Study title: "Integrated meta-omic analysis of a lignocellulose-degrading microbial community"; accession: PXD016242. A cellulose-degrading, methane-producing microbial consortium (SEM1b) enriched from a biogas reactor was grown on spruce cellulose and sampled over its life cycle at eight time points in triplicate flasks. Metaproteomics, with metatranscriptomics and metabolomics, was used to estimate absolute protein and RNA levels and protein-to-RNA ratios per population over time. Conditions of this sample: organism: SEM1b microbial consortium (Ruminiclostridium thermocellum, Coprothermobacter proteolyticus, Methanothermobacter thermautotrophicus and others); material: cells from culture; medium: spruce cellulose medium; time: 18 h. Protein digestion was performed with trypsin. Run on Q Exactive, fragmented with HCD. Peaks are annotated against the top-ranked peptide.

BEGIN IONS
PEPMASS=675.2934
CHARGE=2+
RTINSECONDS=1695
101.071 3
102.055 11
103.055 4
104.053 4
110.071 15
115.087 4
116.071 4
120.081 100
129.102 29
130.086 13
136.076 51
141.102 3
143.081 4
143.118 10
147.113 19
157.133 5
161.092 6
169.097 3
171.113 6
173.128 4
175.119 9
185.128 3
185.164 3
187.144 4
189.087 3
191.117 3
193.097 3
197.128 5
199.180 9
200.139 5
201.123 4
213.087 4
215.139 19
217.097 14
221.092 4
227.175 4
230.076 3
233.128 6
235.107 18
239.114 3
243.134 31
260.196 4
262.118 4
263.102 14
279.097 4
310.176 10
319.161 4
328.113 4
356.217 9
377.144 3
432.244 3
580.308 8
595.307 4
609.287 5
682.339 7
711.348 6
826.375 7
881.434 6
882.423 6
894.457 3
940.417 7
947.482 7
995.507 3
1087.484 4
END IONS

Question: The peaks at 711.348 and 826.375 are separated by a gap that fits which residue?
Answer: The gap amounts to 115.027; the matching residue is aspartate (D) at residue mass 115.027.

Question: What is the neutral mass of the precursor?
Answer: 1348.572 Da. Working: subtract the proton mass 1.00728 from the m/z, then multiply by 2.

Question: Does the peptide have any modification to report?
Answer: No, none to report.

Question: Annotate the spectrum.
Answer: 147.11: y(1) | 310.18: y(2) | 580.31: y(5) | 711.35: y(6) | 826.38: y(7) | 940.42: y(8) | 1087.48: y(9) | 263.10: b(2) | 129.10: y(1)-18 | 130.09: y(1)-17 | 235.11: a(2) | 230.08: ND internal | 262.12: FN internal | 377.14: DFN internal | 104.05: immonium M | 120.08: immonium F | 136.08: immonium Y

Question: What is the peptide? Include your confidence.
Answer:
- FDFNDMGNVYK	99%

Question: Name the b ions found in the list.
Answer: b2.

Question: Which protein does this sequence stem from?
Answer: Extracellular solute-binding protein family 1 (Cthe_1957, A3DGU6, Acetivibrio thermocellus), residues 83 to 93.

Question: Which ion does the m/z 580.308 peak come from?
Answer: The annotation at m/z 580.308 is y(5), which stands for the last 5 residues (GNVYK), charge 1+.